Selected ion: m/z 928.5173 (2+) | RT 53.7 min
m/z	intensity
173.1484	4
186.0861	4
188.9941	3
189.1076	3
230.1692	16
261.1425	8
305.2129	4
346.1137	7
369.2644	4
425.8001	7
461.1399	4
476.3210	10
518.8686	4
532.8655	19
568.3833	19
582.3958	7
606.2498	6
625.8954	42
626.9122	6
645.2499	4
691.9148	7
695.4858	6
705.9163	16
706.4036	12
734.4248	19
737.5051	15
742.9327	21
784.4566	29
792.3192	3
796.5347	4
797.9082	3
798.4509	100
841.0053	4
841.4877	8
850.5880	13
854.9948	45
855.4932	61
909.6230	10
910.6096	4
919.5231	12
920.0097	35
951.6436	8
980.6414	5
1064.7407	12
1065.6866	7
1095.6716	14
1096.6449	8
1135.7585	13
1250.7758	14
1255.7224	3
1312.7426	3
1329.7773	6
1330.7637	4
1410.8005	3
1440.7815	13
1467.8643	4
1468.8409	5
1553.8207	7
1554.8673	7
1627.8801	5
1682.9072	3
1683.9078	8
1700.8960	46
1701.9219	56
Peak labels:
* 186.0861 = int. GQ
* 261.1425 = y2
* 305.2129 = tag ion
* 346.1137 = int. C(+57.02)GQ
* 461.1399 = int. DC(+57.02)GQ
* 568.3833 = b5²⁺
* 606.2498 = y5
* 625.8954 = b6²⁺
* 705.9163 = b7²⁺
* 734.4248 = b8²⁺
* 737.5051 = b1
* 792.3192 = y7
* 798.4509 = b9²⁺
* 850.5880 = b2
* 854.9948 = b10²⁺
* 855.4932 = b10²⁺ isotope
* 919.5231 = p-H2O²⁺
* 920.0097 = p-NH3²⁺
* 951.6436 = b3
* 1064.7407 = b4
* 1135.7585 = b5
* 1250.7758 = b6
* 1410.8005 = b7
* 1467.8643 = b8
Proposed peptides: {"(+304.21)-K(+304.21)ITIADC(+57.02)GQLE": "near certain, 99%"}
Molecular formula: C68[13C]14H140N16[15N]4O25S; Calculated monoisotopic mass: 1855.0370 Da; Error: -9.1 ppm; Bond coverage: 10 of 10; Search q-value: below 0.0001; Protein match: Peptidyl-prolyl cis-trans isomerase A (PPIA, P62937); Residues: 155-165; Residues whose order the peaks leave open: none

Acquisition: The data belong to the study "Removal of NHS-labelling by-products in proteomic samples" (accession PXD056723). The study's record names Homo sapiens and Bos taurus. Sample details: strain: Expi293; material: cell line tryptic peptides; treatment: Tris quench. Peptides were generated by digestion with trypsin. Note that the data were acquired on Orbitrap Ascend with HCD fragmentation.